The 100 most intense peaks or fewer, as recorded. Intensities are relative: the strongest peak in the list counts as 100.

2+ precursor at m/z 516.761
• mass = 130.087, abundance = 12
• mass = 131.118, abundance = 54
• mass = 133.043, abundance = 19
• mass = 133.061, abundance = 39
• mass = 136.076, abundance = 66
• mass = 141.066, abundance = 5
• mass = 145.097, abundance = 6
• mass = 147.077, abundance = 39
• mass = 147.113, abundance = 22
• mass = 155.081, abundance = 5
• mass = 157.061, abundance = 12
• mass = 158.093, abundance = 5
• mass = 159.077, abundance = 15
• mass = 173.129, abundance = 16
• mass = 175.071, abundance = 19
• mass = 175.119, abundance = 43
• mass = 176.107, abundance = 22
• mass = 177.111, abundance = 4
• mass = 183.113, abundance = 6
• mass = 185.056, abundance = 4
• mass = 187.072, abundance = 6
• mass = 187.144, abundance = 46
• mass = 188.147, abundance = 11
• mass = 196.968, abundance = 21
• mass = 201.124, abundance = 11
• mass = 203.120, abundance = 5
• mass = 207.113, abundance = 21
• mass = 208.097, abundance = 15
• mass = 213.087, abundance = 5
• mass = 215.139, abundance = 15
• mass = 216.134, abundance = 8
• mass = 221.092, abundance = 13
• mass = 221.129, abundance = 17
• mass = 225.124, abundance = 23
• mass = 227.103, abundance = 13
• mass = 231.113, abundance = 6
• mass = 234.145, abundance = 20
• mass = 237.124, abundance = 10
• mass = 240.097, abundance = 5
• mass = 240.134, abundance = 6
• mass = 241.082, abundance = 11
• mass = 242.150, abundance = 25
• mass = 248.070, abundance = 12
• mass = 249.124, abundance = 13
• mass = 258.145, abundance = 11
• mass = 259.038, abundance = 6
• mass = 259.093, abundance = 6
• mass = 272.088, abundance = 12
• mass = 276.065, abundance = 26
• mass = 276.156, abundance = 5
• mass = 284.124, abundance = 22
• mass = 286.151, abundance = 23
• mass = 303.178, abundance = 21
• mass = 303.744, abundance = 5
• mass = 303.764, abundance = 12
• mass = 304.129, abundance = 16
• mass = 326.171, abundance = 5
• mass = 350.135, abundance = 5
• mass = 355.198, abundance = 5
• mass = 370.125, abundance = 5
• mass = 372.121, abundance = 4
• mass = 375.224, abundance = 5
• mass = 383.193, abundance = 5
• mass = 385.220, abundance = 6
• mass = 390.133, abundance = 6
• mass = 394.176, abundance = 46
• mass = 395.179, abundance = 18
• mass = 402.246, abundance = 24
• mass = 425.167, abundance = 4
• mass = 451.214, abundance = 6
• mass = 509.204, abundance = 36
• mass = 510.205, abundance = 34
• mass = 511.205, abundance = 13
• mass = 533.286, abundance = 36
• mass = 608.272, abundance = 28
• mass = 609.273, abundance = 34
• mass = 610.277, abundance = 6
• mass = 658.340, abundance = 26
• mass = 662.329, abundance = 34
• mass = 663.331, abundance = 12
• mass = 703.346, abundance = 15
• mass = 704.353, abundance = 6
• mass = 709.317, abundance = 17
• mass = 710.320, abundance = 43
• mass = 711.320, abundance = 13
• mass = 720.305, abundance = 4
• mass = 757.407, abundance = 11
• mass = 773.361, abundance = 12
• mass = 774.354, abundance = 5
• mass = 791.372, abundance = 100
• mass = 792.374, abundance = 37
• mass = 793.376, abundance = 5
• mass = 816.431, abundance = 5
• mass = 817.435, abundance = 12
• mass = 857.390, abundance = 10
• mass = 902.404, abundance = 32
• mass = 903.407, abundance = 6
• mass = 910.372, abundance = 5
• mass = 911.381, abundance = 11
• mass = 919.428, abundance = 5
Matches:
* LQEEMVQR [0.99]
Modifications: none
Theoretical neutral mass: 1031.5070 Da
Explained intensity: 28%
Cleavages seen: 7 of 7
Precursor neutral mass: 1031.507 Da
Residues whose order the peaks leave open: none
Ion assignments: 791.372: y6, 175.119: y1, 792.374: y6 M+1, 533.286: y4, 662.329: y5, 902.404: y7-NH3, 242.150: b2, 402.246: y3, 225.124: b2-NH3, 286.151: y2-NH3, 303.178: y2, 773.361: y6-H2O, 663.331: y5 M+1, 903.407: y7-NH3 M+1, 390.133: int. EEM, 385.220: y3-NH3, 451.214: y7-H2O^2+, 158.093: y1-NH3, 919.428: y7, 793.376: y6 M+2, 372.121: int. EEM-H2O
Further peaks fit a co-eluting peptide: SSFTVDC(cam)SK/2 at m/z 515.73, with 147.113: y1, 175.071: b2, 234.145: y2, 394.176: y3, 509.204: y4, 608.272: y5, 709.317: y6

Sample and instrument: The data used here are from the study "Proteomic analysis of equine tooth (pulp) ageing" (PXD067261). The sample under study is from Equus caballus. The proteins were cleaved with trypsin. Spectra from Q Exactive HF.